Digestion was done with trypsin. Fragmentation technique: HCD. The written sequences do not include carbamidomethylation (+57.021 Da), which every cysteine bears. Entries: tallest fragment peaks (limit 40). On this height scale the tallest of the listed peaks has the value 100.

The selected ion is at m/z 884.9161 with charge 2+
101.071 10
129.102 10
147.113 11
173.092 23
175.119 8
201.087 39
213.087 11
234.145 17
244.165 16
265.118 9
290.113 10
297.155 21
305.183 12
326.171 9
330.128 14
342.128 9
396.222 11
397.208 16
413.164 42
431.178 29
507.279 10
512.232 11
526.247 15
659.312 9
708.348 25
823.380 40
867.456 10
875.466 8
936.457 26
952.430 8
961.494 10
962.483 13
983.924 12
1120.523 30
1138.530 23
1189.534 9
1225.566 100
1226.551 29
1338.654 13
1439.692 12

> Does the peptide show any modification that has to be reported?
Reportable modification: yes; oxidation on W7.

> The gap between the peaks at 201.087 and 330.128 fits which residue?
Gap: 129.041 | Match: glutamate (E) | Residue mass: 129.043

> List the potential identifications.
1. AEETISW(+15.99)LDSNTTASK: 0.90

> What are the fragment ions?
1225.566	y(11)
413.164	b(4)-H2O
823.380	y(8)
201.087	b(2)
1120.523	y(10)-H2O
431.178	b(4)
936.457	y(9)
708.348	y(7)
1138.530	y(10)
173.092	a(2)
234.145	y(2)
526.247	b(5)-H2O
330.128	b(3)
1338.654	y(12)
305.183	y(3)
1439.692	y(13)
147.113	y(1)
290.113	int(SW(+15.99))
507.279	y(5)
129.102	y(1)-H2O